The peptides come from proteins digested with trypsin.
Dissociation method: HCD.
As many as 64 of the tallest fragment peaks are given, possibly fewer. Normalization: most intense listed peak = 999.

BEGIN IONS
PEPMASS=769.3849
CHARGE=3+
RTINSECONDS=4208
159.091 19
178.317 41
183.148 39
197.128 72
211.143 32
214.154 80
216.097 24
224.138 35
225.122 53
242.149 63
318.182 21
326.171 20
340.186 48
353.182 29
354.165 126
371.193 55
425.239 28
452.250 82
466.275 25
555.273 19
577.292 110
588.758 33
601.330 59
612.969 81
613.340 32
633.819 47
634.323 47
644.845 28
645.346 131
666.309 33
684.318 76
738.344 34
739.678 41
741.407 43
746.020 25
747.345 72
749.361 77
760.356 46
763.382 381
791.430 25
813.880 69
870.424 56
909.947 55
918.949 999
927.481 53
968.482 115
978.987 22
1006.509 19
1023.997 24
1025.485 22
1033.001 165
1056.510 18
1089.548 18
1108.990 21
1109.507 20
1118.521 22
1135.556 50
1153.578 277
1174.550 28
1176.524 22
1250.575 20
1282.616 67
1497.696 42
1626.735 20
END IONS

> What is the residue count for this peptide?
It contains 18 residues.

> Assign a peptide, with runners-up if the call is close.
QLEVPLESQEPEWQFYRK (prob. 0.99)

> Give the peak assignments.
Imm-W 159.091, PL-CO internal 183.148, VP internal 197.128, PL internal 211.143, a2 214.154, SQ internal 216.097, b2-H2O 224.138, b2-NH3 225.122, b2 242.149, EVP internal 326.171, PLE internal 340.186, b3-H2O 353.182, b3-NH3 354.165, b3 371.193, b4-H2O 452.250, y3 466.275, PLESQ internal 555.273, y8 2+ 577.292, y4 613.340, PLESQE internal 684.318, y5 741.407, y11 2+ 749.361, p-H2O 3+ 763.382, b7-H2O 791.430, y12 2+ 813.880, y13 2+ 870.424, y14-H2O 2+ 909.947, y14 2+ 918.949, y6 927.481, y15 2+ 968.482, b9-H2O 1006.509, y16-H2O 2+ 1023.997, y16 2+ 1033.001, y7 1056.510, y17 2+ 1089.548, b10-H2O 1135.556, b10 1153.578, y9 1282.616, y11 1497.696, y12 1626.735